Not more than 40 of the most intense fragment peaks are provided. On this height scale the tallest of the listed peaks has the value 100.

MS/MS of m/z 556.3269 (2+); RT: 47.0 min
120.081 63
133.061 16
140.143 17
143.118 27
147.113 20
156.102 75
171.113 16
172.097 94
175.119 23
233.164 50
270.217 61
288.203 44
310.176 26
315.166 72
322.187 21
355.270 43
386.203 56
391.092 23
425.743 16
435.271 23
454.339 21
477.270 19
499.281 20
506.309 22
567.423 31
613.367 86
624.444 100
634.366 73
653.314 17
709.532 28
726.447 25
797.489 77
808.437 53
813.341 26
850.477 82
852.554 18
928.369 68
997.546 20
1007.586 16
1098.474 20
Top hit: NK(lac)AIPIDLR
Confidence in the match: likely
Other candidates: -
Fragment ions: 175.119 -> y1 | 288.203 -> y2 | 315.166 -> b2 | 386.203 -> b3 | 499.281 -> b4 | 613.367 -> y5 | 726.447 -> y6 | 797.489 -> y7

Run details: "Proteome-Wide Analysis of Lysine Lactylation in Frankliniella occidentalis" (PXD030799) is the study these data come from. This sample is of Frankliniella sp. BIOUG14947-G11 origin. Whole thrips ground in liquid nitrogen, urea lysis, TCA precipitation, trypsin digestion, anti-L-lactyllysine antibody immunoaffinity enrichment; nanoLC reversed-phase C18, 60 min gradient, Orbitrap data-dependent MS/MS (HCD). The protease used was trypsin. These are HCD spectra acquired on Q Exactive HF.